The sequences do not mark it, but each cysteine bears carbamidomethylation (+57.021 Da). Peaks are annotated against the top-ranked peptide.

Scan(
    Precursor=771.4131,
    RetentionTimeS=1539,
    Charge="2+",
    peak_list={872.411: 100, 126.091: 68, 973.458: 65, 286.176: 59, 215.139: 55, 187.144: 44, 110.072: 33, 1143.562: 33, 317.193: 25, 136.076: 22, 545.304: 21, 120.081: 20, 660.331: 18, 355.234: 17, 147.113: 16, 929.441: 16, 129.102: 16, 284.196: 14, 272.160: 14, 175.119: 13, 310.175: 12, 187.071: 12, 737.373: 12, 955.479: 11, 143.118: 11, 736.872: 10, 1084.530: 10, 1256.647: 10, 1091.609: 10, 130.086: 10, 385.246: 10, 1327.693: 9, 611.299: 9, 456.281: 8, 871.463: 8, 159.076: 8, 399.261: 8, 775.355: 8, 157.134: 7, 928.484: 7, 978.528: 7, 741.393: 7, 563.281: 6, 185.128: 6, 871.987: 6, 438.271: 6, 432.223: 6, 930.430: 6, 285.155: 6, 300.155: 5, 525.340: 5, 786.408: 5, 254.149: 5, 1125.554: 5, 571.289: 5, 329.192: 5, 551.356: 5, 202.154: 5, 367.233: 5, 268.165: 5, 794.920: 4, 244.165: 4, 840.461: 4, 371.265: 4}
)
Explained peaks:
y1 +R: 175.12
y3 +AA: 317.19
y4 +D: 432.22
y5 +L: 545.30
y6 +D: 660.33
y7 +D: 775.36
y8 +P: 872.41
y9 +T: 973.46
y10 +K[Acetyl]: 1143.56
y11 +L: 1256.65
y12 +A: 1327.69
b2 +TL: 215.14
b3 +A: 286.18
b4 +L: 399.26
y10-H2O: 1125.55
y10-H2O++: 563.28
b3-H2O: 268.17
b5-H2O: 551.36
a2: 187.14
a4: 371.27
internal LA-CO: 157.13
internal DA-CO: 159.08
internal LA: 185.13
internal DA: 187.07
internal K[Acetyl]T-CO: 244.17
internal K[Acetyl]T-H2O: 254.15
internal K[Acetyl]T: 272.16
internal LK[Acetyl]: 284.20
internal LDA: 300.16
internal ALK[Acetyl]: 355.23
internal LK[Acetyl]T-H2O: 367.23
internal LK[Acetyl]T: 385.25
internal ALK[Acetyl]T: 456.28
immonium K(ac)-NH3: 126.09
immonium K(ac): 143.12
Best hit: TLALK[Acetyl]TPDDLDAAR [0.99]
Mass error: +1.3 ppm
Intensity explained: 70%
Cleavages seen: 11 of 13
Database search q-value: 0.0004
Taxon: Streptomyces coelicolor
Residues the ladder does not order: T1-L2

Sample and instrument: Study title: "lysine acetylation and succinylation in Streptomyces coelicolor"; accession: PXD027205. Sample: Streptomyces coelicolor. Sample conditions: strain: M145; material: mycelium cells; medium: TSB with 50 mM glucose; time: log phase, 2 days. Proteolysis was carried out with trypsin. Instrument used: Q Exactive HF-X. Fragmentation used: HCD.